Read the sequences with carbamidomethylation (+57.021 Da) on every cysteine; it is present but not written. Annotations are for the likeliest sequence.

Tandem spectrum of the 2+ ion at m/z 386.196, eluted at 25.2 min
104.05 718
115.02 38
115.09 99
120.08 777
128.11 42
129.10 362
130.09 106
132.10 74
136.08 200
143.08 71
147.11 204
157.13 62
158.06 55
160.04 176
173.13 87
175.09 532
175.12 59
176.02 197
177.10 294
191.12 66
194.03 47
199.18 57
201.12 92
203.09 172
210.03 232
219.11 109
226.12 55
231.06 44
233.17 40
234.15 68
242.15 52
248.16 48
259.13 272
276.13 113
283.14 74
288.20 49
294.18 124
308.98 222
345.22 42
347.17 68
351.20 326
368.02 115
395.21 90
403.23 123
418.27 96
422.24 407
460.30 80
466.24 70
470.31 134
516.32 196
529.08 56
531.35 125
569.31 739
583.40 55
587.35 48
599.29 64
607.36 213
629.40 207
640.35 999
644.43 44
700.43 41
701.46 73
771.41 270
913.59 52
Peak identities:
y1: 147.11
y2: 294.18
y3: 351.20
y4: 422.24
y5: 569.31
y6: 640.35
b2: 203.09
y1-H2O: 129.10
y1-NH3: 130.09
a2: 175.09
int AF-CO: 191.12
int AF: 219.11
int FAG: 276.13
int AFAG: 347.17
imm. M: 104.05
imm. F: 120.08
Assignment: MAFAGFK, probability 0.99
Mods: none
Calculated monoisotopic mass: 770.3785 Da
Intensity explained: 54%
Bonds covered: 6 of 6
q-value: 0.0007
Organism: Acanthamoeba castellanii
Stretches of unproven order: none

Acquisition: Sample source (organism): Acanthamoeba castellanii str. Neff. Sample details: strain: Neff; material: purified mature cyst walls. The proteins were cleaved with trypsin.